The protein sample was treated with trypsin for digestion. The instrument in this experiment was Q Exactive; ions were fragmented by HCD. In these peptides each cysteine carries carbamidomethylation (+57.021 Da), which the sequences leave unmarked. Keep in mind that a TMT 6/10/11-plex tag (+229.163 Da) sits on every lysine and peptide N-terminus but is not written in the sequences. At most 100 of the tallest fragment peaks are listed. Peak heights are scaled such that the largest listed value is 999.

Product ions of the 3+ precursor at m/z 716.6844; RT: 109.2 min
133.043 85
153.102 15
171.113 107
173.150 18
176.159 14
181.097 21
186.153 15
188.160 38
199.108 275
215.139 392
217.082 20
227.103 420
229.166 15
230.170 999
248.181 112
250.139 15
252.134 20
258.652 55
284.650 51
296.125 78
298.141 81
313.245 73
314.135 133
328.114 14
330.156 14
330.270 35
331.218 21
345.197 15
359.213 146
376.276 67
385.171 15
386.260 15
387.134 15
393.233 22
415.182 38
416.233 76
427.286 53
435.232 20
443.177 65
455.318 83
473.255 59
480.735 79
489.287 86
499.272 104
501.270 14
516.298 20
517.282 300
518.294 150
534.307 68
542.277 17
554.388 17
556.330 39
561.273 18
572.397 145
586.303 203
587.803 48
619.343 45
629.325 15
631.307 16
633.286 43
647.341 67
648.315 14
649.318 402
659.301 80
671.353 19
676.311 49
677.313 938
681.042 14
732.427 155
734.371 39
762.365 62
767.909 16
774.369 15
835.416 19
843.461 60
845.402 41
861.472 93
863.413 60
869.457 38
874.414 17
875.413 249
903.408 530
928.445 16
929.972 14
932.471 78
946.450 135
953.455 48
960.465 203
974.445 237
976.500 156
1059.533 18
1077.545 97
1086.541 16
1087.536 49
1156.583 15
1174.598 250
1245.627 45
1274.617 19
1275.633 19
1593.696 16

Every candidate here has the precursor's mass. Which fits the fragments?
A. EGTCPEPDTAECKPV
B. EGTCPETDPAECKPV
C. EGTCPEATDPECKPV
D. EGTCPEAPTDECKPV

Candidate D. Matched b and y ions stand at 11 for A, 11 for B, 14 for C and 16 for D.

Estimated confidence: 99%
Annotated peaks: y2 215.139, y3 572.397, y4 732.427, y5 861.472, y6 976.500, y7 1077.545, y8 1174.598, y8²⁺ 587.803, y9 1245.627, b1 359.213, b2 416.233, b3 517.282, b4 677.313, b5 774.369, b6 903.408, b7 974.445, y3-H2O 554.388, y5-H2O 843.461, y7-H2O 1059.533, y8-H2O 1156.583, b3-H2O 499.272, b4-H2O 659.301, a1 331.218, a3 489.287, a4 649.318, a6 875.413, a7 946.450, int PT-CO 171.113, int PT-H2O 181.097, int PT 199.108, int TD 217.082, int PE 227.103, int PTD-H2O 296.125, int PEA 298.141, int PTD 314.135, int APTD 385.171, int CPE 387.134, int PTDE 443.177, int KP 455.318, int CK 518.294, int ECK-H2O 629.325, int ECK 647.341, int DECK 762.365, int PTDECK 960.465, C(cam) immonium 133.043, whole tag 230.170